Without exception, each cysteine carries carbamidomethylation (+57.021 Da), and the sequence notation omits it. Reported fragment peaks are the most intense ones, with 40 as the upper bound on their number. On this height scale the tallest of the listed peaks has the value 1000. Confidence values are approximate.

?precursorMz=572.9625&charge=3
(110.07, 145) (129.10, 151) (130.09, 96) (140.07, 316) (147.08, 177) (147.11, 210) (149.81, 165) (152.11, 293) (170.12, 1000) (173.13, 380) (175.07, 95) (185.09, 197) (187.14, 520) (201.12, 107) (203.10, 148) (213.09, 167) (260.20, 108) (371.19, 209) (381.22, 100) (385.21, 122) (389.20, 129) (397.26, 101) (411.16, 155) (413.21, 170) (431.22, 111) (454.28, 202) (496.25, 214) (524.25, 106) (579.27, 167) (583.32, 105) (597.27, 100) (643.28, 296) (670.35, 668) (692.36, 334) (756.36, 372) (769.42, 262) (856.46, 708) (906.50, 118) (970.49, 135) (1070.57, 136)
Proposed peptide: ETSLDTK[hydroxyisobutyryl]SVSEGHLK
Posterior probability: 0.90
PTMs: hydroxyisobutyrylation on K7
Precursor mass error: +4.6 ppm
Bond coverage: 10 of 14
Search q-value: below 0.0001
Protein: Glial fibrillary acidic protein (Gfap, P03995)
Location: 388-402
Taxon: Mus musculus
Measured neutral mass: 1715.866 Da
Order not fixed by the main ion series: E1-L4, D5-T6
Explained peaks: 147.11 (y1 +K); 260.20 (y2 +L); 397.26 (y3 +H); 454.28 (y4 +G); 583.32 (y5 +E); 670.35 (y6 +S); 769.42 (y7 +V); 385.21 (y7++); 856.46 (y8 +S); 1070.57 (y9 +K[hydroxyisobutyryl]); 431.22 (b4); 129.10 (y1-H2O); 130.09 (y1-NH3); 213.09 (b2-H2O); 413.21 (b4-H2O); 203.10 (a2); 411.16 (int(SEGH)); 110.07 (immonium H)

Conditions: The material is from Mus musculus. Proteolysis was carried out with trypsin. How were the spectra acquired? On Q Exactive Plus, using HCD.